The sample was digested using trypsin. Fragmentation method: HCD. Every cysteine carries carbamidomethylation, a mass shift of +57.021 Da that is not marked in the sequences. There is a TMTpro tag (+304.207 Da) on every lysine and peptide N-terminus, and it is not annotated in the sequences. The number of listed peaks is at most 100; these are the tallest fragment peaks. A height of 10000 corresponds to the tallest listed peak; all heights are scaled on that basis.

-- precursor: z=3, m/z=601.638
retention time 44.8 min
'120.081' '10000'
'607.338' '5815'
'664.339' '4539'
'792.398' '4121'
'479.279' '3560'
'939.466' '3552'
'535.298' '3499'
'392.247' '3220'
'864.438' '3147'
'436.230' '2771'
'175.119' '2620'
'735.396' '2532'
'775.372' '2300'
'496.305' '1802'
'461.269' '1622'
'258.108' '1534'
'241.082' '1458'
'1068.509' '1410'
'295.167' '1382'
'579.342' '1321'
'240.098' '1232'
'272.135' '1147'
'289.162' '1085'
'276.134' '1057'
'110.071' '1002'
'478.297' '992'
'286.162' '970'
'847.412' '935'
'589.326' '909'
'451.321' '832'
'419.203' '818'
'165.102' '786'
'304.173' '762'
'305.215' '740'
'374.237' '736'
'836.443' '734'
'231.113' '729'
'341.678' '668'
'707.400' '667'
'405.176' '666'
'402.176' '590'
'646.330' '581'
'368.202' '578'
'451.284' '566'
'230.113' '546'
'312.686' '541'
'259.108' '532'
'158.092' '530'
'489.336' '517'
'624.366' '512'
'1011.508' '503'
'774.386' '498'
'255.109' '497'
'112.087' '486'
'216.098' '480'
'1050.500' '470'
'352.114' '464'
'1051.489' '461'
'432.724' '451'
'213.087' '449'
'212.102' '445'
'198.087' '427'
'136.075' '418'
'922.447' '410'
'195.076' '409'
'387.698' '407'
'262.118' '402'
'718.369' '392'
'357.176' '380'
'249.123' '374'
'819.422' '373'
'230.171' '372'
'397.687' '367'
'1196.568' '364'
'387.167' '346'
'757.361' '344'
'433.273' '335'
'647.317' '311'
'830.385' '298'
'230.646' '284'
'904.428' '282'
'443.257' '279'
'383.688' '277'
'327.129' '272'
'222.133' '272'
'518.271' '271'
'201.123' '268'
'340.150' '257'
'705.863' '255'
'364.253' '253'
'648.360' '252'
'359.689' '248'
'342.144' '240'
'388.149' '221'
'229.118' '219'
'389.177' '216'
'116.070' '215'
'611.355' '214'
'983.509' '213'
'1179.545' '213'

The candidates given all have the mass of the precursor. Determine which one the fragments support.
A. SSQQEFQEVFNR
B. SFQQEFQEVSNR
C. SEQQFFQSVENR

A, SSQQEFQEVFNR.

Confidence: 99%
Annotation: 112.09: imm. R-17, 120.08: imm. F, 158.09: y1-17, 175.12: y1, 198.09: internal SQ-18, 201.12: internal EV-28, 216.10: internal SQ, 229.12: internal EV, 230.11: internal QE-28, 240.10: internal QE-18, 258.11: internal QE, 262.12: internal FN, 272.14: y2-17, 276.13: internal FQ, 289.16: y2, 305.22: intact tag, 357.18: internal QEV, 364.25: a1, 387.17: internal QEF-18, 387.70: y6-18(2+), 392.25: b1, 405.18: internal QEF, 419.20: y3-17, 436.23: y3, 451.28: a2, 461.27: b2-18, 479.28: b2, 518.27: y4-17, 535.30: y4, 579.34: a3, 589.33: b3-18, 607.34: b3, 646.33: y5-18, 647.32: y5-17, 664.34: y5, 707.40: a4, 718.37: b4-17, 735.40: b4, 774.39: y6-18, 775.37: y6-17, 792.40: y6, 836.44: a5, 847.41: b5-17, 864.44: b5, 922.45: y7-17, 939.47: y7, 983.51: a6, 1011.51: b6, 1050.50: y8-18, 1051.49: y8-17, 1068.51: y8, 1179.55: y9-17, 1196.57: y9